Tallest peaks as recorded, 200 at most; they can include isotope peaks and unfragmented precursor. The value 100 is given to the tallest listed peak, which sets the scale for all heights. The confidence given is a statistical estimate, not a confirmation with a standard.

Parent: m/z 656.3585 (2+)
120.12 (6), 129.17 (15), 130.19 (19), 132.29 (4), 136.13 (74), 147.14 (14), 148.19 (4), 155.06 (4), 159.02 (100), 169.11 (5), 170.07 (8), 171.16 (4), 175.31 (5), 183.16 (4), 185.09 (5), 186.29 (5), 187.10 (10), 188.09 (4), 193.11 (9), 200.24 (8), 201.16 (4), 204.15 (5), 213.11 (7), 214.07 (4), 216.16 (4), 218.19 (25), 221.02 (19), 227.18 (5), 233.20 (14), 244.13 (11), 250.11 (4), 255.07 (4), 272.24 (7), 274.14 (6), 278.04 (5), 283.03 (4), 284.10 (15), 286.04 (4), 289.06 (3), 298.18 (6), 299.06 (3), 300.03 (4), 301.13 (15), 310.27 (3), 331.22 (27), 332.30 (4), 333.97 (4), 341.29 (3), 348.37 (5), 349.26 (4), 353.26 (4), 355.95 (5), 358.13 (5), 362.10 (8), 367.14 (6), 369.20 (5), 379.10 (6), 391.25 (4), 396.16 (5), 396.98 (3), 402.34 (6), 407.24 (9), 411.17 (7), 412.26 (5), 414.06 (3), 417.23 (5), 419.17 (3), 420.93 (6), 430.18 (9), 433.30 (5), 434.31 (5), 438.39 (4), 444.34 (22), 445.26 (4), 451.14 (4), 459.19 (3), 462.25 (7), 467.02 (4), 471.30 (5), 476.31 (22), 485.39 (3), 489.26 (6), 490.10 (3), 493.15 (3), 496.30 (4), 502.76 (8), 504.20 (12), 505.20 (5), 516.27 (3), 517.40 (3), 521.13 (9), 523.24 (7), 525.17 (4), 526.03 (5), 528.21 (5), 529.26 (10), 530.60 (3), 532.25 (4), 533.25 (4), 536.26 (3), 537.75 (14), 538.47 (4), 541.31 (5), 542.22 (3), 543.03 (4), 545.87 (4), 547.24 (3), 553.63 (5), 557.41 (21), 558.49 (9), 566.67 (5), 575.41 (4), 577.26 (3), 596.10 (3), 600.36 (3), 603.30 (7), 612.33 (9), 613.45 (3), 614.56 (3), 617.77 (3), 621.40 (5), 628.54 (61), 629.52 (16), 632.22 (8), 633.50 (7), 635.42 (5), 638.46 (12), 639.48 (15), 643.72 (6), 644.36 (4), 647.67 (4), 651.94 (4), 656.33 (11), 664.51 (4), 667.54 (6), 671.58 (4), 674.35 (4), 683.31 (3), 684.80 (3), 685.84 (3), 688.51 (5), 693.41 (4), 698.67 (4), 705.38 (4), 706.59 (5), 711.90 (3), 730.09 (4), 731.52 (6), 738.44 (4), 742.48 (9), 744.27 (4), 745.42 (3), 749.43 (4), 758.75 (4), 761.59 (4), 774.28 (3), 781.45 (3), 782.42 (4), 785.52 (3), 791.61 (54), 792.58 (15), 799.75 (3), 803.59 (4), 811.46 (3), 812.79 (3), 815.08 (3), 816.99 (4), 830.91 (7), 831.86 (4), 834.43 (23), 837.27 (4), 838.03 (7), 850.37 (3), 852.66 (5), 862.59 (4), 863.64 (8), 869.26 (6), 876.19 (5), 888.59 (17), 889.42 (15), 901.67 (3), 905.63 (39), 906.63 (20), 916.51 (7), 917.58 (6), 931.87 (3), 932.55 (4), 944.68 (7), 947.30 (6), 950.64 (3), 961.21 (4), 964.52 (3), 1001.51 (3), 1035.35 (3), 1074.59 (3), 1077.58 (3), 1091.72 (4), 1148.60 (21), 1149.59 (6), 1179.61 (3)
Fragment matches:
159.02 → imm(W)
628.54 → y6
791.61 → y7
905.63 → y8
331.22 → y3
218.19 → y2
444.34 → y4
1148.60 → y10 or b10-NH3
557.41 → y5
906.63 → y8 13C
130.19 → y1-NH3
221.02 → b2
888.59 → y8-NH3
629.52 → y6 13C
129.17 → y1-H2O
792.58 → y7 13C
147.14 → y1
504.20 → b4-NH3
193.11 → a2
521.13 → b4
407.24 → b3
558.49 → y5 13C
505.20 → b4-NH3 13C
445.26 → y4 13C
Candidate sequences:
1. YGWNYALLLAK [0.99]
Modified residues: none | Bonds covered: 9 of 10 | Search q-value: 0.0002 | Measured neutral mass: 1310.702 Da | Order not shown by the fragments: Y1-G2

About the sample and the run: Derived from Methylorubrum extorquens PA1. Digestion of the proteins employed trypsin. Instrument and fragmentation method: Orbitrap Fusion, HCD. Fragments were measured at unit resolution, so match them within 0.5 m/z.